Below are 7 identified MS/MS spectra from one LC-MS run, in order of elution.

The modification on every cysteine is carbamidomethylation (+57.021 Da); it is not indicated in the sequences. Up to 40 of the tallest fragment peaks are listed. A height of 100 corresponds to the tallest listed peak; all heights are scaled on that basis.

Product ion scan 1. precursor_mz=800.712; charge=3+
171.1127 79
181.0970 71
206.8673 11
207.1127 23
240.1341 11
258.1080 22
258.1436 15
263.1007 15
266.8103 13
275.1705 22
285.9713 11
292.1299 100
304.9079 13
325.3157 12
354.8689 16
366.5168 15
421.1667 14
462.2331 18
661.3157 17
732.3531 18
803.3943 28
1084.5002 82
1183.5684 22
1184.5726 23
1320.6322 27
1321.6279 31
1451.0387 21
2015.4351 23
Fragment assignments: y2 +QK = 275.1705, y5 +QEE = 661.3157, y6 +A = 732.3531, y7 +A = 803.3943, y10 +SGH = 1084.5002, y11 +V = 1183.5684, y12 +H = 1320.6322, b2 +VA = 171.1127, b4 +YQ = 462.2331, y2-NH3 = 258.1436, internal QE = 258.1080, internal FD = 263.1007, internal YQ = 292.1299, y11 iso1 = 1184.5726, y12 iso1 = 1321.6279
Best match: VAYQEFDNIHVSGHAAQEEQK (0.90)
Bonds covered: 9 of 20
Protein's organism: Helicobacter pylori
Order taken from the database: V1-A2, Y3-Q4, E5-I9, S12-H14, Q17-E19, Q20-K21

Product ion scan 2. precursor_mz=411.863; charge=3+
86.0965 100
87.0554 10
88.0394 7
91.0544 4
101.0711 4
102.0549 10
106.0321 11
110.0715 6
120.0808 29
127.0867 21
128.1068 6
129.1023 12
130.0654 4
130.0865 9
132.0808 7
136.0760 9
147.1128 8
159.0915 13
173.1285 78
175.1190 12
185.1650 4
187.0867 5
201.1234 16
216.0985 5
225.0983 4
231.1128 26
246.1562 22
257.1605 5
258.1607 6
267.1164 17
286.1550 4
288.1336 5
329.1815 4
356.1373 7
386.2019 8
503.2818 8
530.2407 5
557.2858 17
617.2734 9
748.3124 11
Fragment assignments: y1 +K = 147.1128, y4 +HMD = 530.2407, y5 +S = 617.2734, y6 +M = 748.3124, b2 +SL = 201.1234, y1-H2O = 129.1023, y1-NH3 = 130.0865, a2 = 173.1285, internal SH = 225.0983, internal VW-CO = 258.1607, internal VW = 286.1550, internal MSH = 356.1373, L/I immonium = 86.0965, D immonium = 88.0394, H immonium = 110.0715, W immonium = 159.0915
Best match: SLVWMSHMDK (0.99)
Bonds covered: 5 of 9
Protein's organism: Helicobacter pylori
Order taken from the database: S1-L2, V3-W4, H7-D9

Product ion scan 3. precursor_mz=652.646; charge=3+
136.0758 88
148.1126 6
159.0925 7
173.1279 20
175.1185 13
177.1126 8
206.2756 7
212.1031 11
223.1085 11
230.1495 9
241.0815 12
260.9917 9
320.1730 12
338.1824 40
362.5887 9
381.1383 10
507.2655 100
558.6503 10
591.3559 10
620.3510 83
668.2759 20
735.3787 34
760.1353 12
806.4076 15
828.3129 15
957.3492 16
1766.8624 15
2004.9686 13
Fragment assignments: y1 +R = 175.1185, y4 +GQF = 507.2655, y5 +I = 620.3510, y6 +D = 735.3787, y7 +A = 806.4076, a2 = 223.1085, internal PN = 212.1031, internal HSI-H2O = 320.1730, internal HSI = 338.1824, Y immonium = 136.0758
Best match: YSYTHSISPNADIGQFR (0.90)
Bonds covered: 5 of 16
Protein's organism: Helicobacter pylori
Order taken from the database: Y1-N10, G14-F16

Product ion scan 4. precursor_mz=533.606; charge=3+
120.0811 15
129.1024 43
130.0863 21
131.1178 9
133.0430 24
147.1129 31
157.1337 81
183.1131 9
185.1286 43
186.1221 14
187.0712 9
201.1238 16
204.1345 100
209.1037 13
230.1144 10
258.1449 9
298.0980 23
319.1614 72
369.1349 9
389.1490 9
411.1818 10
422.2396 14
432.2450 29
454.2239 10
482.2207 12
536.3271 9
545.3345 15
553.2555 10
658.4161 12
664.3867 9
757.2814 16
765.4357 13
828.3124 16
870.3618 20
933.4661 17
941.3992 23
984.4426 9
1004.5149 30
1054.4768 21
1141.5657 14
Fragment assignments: y1 +K = 147.1129, y2 +G = 204.1345, y3 +D = 319.1614, y4 +I = 432.2450, y5 +L = 545.3345, y6 +L = 658.4161, y8 +CD = 933.4661, y9 +A = 1004.5149, y10 +H = 1141.5657, b2 +IA = 185.1286, b8 = 941.3992, b9 +L = 1054.4768, y1-H2O = 129.1024, y1-NH3 = 130.0863, y2-H2O = 186.1221, a2 = 157.1337, internal HA = 209.1037, internal CH = 298.0980, internal CHA = 369.1349, internal CDL = 389.1490, internal ICH = 411.1818, internal AICH = 482.2207, C(cam) immonium = 133.0430
Best match: IAICHACDLLIDGK (0.99)
Bonds covered: 10 of 13
Protein's organism: Helicobacter pylori
Order taken from the database: I1-A2, I3-C4, C7-D8

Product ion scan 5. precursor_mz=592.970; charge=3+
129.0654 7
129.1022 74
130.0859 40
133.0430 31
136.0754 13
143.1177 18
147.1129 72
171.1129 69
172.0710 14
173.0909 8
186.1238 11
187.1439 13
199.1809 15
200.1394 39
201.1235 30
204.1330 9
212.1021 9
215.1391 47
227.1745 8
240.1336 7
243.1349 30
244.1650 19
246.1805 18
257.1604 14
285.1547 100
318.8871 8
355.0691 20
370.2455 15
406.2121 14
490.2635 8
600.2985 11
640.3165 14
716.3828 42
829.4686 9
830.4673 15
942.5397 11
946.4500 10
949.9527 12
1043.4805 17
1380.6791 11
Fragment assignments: y1 +K = 147.1129, y2 +V = 246.1805, y3 +C = 406.2121, y5 +SF = 640.3165, b2 +IG = 171.1129, b3 +N = 285.1547, y1-H2O = 129.1022, y1-NH3 = 130.0859, a2 = 143.1177, a3 = 257.1604, C(cam) immonium = 133.0430
Best match: IGNLPDRELESFCVK (0.90)
Bonds covered: 6 of 14
Protein's organism: Helicobacter pylori
Order taken from the database: I1-G2, L4-E10, S11-F12

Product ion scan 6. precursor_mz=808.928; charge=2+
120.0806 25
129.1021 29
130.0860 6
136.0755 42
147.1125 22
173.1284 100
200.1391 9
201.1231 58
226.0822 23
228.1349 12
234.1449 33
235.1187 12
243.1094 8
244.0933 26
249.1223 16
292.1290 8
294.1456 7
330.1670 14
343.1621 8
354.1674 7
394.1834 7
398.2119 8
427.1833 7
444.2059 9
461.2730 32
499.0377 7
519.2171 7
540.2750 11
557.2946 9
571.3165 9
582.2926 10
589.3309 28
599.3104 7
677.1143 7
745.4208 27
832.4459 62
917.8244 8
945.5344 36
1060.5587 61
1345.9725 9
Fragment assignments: y1 +K = 147.1125, y2 +S = 234.1449, y4 +NI = 461.2730, y5 +Q = 589.3309, y7 +GV = 745.4208, y8 +S = 832.4459, y9 +L = 945.5344, y10 +D = 1060.5587, b2 +SL = 201.1231, b3 +E = 330.1670, b4 +N = 444.2059, b5 +L = 557.2946, y1-H2O = 129.1021, y1-NH3 = 130.0860, y5-H2O = 571.3165, b4-NH3 = 427.1833, b5-NH3 = 540.2750, a2 = 173.1284, internal NL-CO = 200.1391, internal EN-H2O = 226.0822, internal NL = 228.1349, internal QN = 243.1094, internal EN = 244.0933, internal NLD = 343.1621
Best match: SLENLDLSGVQNISK (0.99)
Bonds covered: 11 of 14
Order taken from the database: S1-L2, G9-V10, N12-I13

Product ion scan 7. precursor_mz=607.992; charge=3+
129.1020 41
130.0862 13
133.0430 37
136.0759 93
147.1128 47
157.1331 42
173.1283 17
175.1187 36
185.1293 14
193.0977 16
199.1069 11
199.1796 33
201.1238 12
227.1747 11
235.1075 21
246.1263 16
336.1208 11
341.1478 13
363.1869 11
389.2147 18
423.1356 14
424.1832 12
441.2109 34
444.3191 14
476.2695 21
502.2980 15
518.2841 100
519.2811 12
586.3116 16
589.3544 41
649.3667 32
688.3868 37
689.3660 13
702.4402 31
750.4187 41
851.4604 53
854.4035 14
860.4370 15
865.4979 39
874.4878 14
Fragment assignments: y1 +R = 175.1187, y3 +VD = 389.2147, y4 +I = 502.2980, y5 +F = 649.3667, y6 +T = 750.4187, y7 +T = 851.4604, b4 = 518.2841, internal PEN = 341.1478
Best match: [Gln->pyro-Glu]-QRLHPENLTTFIVDR (0.99)
Bonds covered: 7 of 14
Order taken from the database: Q1-H4, P5-L8, V13-D14

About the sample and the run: Recorded for this sample: organism: Helicobacter pylori. The digestion used trypsin.